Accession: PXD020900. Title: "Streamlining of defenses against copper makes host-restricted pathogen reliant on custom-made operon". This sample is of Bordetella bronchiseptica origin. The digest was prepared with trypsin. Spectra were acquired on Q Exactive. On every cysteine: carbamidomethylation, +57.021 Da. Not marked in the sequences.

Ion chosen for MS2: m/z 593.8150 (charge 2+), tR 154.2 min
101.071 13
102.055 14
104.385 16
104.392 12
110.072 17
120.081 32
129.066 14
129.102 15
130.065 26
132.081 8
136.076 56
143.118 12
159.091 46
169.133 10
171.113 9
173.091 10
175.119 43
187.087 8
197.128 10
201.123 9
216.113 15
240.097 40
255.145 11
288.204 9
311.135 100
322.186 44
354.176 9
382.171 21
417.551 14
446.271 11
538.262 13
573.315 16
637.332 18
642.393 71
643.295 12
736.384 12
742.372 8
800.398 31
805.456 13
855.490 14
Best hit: [-17.0265]-QQAAYPVASLR - 99%
Modifications: cyclisation to pyroglutamate on the N-terminus
Calculated monoisotopic mass: 1185.6142 Da
Intensity explained: 50%
Bond coverage: 7 of 10
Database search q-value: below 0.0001
Protein: Glycine dehydrogenase (decarboxylating) (gcvP, Q7WP29)
Position in protein: 913-923
Peak annotations: y_1 (175.119) | y_2 (288.204) | y_4 (446.271) | y_6 (642.393) | y_7 (805.456) | b_2 (240.097) | b_3 (311.135) | b_4 (382.171) | a_4 (354.176) | int(VA-CO) (143.118) | int(PV-CO) (169.133) | int(VA) (171.113) | int(PV) (197.128) | int(SL) (201.123) | Imm-Q (101.071) | Imm-Y (136.076)